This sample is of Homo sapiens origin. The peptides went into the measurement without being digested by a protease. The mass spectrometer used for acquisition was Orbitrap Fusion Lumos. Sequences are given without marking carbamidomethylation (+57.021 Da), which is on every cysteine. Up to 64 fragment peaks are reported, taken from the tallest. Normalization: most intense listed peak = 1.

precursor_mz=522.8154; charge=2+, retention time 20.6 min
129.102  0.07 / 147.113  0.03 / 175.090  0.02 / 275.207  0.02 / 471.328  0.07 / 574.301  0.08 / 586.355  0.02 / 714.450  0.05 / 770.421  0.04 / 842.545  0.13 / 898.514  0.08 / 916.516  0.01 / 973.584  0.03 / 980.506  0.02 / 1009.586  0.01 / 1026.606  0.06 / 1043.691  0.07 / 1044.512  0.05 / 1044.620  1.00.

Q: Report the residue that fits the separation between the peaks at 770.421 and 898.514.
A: Gap 128.093: lysine (K), residue mass 128.095.

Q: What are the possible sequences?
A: AMKKDPVKK
Probability: 99%

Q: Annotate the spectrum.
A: 129.10: y1-H2O | 147.11: y1 | 175.09: a2 | 275.21: y2 | 471.33: y4 | 574.30: b5 | 586.36: y5 | 714.45: y6 | 770.42: b7 | 842.55: y7 | 898.51: b8 | 973.58: y8 | 1044.62: p